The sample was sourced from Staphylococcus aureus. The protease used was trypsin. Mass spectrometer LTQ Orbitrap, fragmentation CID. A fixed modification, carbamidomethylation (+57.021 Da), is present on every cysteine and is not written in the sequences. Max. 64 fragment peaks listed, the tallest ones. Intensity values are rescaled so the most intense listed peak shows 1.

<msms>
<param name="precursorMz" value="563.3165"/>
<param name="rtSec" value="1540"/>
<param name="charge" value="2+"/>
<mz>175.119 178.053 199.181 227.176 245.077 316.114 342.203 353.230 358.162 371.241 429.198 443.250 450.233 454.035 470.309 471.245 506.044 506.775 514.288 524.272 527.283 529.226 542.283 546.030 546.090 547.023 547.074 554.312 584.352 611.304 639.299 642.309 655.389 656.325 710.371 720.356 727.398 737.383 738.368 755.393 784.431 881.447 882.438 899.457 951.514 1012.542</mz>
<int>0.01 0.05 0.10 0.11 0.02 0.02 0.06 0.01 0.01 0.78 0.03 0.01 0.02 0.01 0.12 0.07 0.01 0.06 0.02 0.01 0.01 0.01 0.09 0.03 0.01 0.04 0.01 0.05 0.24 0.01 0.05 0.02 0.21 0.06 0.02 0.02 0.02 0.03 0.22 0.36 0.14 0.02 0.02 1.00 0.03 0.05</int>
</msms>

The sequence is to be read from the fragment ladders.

The precursor, m/z 563.3165 with charge state 2+, has neutral mass 1124.618 Da.

The y ions, taken from the C-terminus, build up from water plus a proton (19.018):
y1 175.119: +156.101 = R
y3 371.241: +196.122 = a gap that may be P + V (this step gives no order)
y4 470.309: +99.068 = V
y5 584.352: +114.043 = N
y6 655.389: +71.037 = A
y7 784.431: +129.042 = E
y8 899.457: +115.026 = D
y9 1012.542: +113.085 = L/I
The gap from the last y ion to the whole peptide (MH+) is 113.08, which corresponds to L/I

Series: b; read from: N-terminus; start: a proton (1.007):
b2 227.176: +226.169 = perhaps L/I + L/I
b3 342.203: +115.027 = D
b4 471.245: +129.042 = E
b5 542.283: +71.038 = A
b6 656.325: +114.042 = N
b7 755.393: +99.068 = V
b9 951.514: +196.121 = a gap that may be P + V (this step gives no order)
(MH+ - H2O) less the final b ion: 156.10 = R

Partial sequence: LLDEANV[196.121]R. Read L as L or I.

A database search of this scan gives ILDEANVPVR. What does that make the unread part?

PV accounts for the 196.121 gap (calc. 196.121).
Calculated mass 1124.619 Da; observed 1124.618 Da.

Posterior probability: 0.99
Marked peaks:
* 175.12 = y1+
* 199.18 = a2+
* 227.18 = b2+
* 245.08 = internal DE
* 316.11 = internal DEA
* 342.20 = b3+
* 353.23 = y3-H2O+
* 358.16 = internal LDE
* 371.24 = y3+
* 429.20 = internal LDEA
* 443.25 = a4+
* 450.23 = y8++
* 470.31 = y4+
* 471.25 = b4+
* 506.78 = y9++
* 514.29 = a5+
* 524.27 = b5-H2O+
* 542.28 = b5+
* 554.31 = prec-H2O++
* 584.35 = y5+
* 639.30 = b6-NH3+
* 655.39 = y6+
* 656.33 = b6+
* 727.40 = a7+
* 737.38 = b7-H2O+
* 738.37 = b7-NH3+
* 755.39 = b7+
* 784.43 = y7+
* 881.45 = y8-H2O+
* 882.44 = y8-NH3+
* 899.46 = y8+
* 951.51 = b9+
* 1012.54 = y9+